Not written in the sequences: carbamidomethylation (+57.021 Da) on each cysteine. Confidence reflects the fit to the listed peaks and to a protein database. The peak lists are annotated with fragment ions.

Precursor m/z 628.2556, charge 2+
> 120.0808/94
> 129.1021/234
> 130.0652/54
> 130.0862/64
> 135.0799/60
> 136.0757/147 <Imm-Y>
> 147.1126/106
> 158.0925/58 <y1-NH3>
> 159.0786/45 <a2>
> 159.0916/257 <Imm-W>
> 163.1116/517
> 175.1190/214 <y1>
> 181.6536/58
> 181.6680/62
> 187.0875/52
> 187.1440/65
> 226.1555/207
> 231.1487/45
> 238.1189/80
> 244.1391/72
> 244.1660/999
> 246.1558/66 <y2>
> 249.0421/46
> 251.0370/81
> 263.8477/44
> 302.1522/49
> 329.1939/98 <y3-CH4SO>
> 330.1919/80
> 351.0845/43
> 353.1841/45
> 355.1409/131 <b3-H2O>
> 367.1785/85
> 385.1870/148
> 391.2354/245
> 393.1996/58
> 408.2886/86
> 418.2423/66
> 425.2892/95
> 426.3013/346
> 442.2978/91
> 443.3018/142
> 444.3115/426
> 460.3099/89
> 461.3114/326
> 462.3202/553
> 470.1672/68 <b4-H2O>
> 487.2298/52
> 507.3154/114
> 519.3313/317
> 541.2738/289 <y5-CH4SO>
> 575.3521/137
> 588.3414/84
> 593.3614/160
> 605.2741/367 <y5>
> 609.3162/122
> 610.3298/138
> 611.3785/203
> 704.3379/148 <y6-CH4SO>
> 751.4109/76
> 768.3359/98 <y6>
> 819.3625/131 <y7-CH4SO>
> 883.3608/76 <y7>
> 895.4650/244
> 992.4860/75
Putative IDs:
1) EGWDYPDM[Oxidation]AR (confident, 99%)
Molecular formula: C54H74N14O19S | Theoretical neutral mass: 1254.4975 Da | Precursor error: -0.7 ppm | Protein match: propanoyl-CoA C-acyltransferase (ltp1, O33332) | Protein positions: 27-36 | Neutral mass: 1254.497 Da | Order not shown by the fragments: E1-W3, P6-M8

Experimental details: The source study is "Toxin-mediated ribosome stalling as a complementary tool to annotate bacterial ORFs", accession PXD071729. Taxonomy: Mycobacterium tuberculosis H37Rv. Digest: trypsin. Data acquired on Orbitrap Eclipse.